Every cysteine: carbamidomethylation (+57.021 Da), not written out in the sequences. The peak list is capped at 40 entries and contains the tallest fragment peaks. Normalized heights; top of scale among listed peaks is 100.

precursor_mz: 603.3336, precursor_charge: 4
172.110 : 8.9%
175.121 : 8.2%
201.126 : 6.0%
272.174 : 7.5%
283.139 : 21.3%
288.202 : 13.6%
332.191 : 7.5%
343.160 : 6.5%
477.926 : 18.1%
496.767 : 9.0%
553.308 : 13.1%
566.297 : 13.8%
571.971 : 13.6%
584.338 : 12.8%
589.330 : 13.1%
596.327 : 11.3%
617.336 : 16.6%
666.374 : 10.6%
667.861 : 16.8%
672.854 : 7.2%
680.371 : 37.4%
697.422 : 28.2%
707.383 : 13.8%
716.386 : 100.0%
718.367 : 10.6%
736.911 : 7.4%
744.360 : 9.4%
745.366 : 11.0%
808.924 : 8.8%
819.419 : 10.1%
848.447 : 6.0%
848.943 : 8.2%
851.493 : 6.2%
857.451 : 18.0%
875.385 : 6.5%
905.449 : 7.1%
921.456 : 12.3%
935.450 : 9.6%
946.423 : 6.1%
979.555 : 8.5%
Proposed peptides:
  LKQDVIPGQPTQLSFTATRPGR: probable
Molecular formula: C106H176N32O32; Calculated monoisotopic mass: 2409.3128 Da; Residues the ladder does not order: L1-V5, S14-R22
Fragment annotation: 283.14: internal PGQ | 343.16: internal QDV | 477.93: y13+++ | 496.77: y9++ | 553.31: y10++ | 571.97: y16+++ | 584.34: b5 | 589.33: b11++ | 617.34: y11++ | 667.86: y12++ | 697.42: b6 | 707.38: y13-H2O++ | 716.39: y13++ | 808.92: y15++ | 848.45: y16-H2O++ | 848.94: y16-NH3++ | 851.49: b8 | 857.45: y16++ | 979.56: b9

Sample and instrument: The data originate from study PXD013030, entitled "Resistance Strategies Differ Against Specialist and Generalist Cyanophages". Protease: trypsin. Instrument = Q Exactive; fragmentation = HCD.